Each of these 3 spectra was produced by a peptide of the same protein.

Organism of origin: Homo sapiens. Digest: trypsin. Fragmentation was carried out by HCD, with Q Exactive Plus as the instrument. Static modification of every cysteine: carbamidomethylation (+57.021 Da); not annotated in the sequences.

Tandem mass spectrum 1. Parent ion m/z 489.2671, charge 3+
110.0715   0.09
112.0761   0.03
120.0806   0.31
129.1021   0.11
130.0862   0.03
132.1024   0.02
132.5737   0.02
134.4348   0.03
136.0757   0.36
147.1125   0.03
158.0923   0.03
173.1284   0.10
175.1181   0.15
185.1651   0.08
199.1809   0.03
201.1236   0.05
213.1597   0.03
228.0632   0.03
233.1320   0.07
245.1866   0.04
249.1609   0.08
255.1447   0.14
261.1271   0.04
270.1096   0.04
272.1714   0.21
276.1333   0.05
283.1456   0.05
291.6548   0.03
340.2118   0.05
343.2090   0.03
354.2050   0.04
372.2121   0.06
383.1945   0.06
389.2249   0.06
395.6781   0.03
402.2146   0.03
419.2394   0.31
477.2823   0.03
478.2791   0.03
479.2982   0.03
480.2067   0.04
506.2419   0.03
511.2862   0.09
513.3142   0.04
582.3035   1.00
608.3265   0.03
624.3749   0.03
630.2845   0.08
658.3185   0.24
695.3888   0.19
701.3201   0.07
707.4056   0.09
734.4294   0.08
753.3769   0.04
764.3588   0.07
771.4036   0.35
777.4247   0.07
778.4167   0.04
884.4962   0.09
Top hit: M(+15.99)LKPGDLLYFPR
Estimated confidence: 0.98
Explained peaks: 175.1181 [y1], 272.1714 [y2], 419.2394 [y3], 582.3035 [y4], 291.6548 [y4++], 695.3888 [y5], 261.1271 [b2], 389.2249 [b3], 658.3185 [b6], 771.4036 [b7], 884.4962 [b8], 158.0923 [y1-NH3], 255.1447 [y2-NH3], 402.2146 [y3-NH3], 283.1456 [y4-NH3++], 479.2982 [b5-CH4SO], 707.4056 [b7-CH4SO], 233.1320 [a2], 270.1096 [int(PGD)], 383.1945 [int(PGDL)], 120.0806 [F immonium], 136.0757 [Y immonium]

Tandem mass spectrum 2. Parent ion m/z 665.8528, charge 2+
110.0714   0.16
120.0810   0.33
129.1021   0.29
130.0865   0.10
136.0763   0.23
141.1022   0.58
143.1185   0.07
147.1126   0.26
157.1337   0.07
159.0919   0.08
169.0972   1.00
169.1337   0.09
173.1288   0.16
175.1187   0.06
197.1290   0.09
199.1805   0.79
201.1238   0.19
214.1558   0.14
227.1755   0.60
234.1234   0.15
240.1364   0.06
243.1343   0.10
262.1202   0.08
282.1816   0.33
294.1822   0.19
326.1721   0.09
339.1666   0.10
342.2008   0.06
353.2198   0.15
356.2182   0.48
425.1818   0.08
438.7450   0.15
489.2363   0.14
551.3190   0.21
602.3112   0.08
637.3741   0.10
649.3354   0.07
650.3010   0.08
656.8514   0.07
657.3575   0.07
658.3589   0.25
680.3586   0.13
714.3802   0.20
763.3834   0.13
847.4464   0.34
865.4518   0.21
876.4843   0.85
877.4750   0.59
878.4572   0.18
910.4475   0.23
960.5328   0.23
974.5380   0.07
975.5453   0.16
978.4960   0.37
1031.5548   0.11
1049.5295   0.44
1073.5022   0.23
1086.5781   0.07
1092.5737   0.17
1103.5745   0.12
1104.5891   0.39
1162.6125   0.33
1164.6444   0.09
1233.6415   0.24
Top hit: PALATYYGSLFK
Estimated confidence: 0.99
Explained peaks: 147.1126 [y1], 294.1822 [y2], 551.3190 [y5], 714.3802 [y6], 978.4960 [y8], 1049.5295 [y9], 1162.6125 [y10], 1233.6415 [y11], 169.0972 [b2], 282.1816 [b3], 353.2198 [b4], 129.1021 [y1-H2O], 130.0865 [y1-NH3], 141.1022 [a2], 656.8514 [precursor-H2O++], 120.0810 [F immonium], 136.0763 [Y immonium], 657.3575 [precursor-H2O++ 13C]

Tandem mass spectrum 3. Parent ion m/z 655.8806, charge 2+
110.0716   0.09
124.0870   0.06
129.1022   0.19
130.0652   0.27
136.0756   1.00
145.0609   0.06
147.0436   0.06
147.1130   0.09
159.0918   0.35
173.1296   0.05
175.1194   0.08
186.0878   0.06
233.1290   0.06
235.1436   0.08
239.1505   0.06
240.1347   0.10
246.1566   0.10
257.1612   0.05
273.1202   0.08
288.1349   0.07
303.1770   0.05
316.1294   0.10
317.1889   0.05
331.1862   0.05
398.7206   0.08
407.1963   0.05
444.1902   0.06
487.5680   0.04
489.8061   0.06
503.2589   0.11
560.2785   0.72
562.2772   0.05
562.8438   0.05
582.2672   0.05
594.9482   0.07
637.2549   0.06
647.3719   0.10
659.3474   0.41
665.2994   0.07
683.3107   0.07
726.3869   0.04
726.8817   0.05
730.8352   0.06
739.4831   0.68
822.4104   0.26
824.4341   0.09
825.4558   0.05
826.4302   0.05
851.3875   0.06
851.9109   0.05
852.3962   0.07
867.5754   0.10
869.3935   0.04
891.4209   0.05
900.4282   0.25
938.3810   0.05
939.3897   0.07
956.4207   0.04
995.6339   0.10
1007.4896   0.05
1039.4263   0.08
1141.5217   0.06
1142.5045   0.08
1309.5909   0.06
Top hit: WEQKPLLIQR
Estimated confidence: 0.99
Explained peaks: 175.1194 [y1], 303.1770 [y2], 739.4831 [y6], 867.5754 [y7], 995.6339 [y8], 562.8438 [y9++], 316.1294 [b2], 444.1902 [b3], 489.8061 [y8-NH3++], 288.1349 [a2], 647.3719 [precursor-NH3++], 159.0918 [W immonium]

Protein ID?
Ribosomal oxygenase 2 (RIOX2, Q8IUF8).

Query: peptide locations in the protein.
WEQKPLLIQR (59-68), PALATYYGSLFK (71-82), MLKPGDLLYFPR (225-236).

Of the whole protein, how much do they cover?
They cover 7% of the protein, 34 of its 465 residues.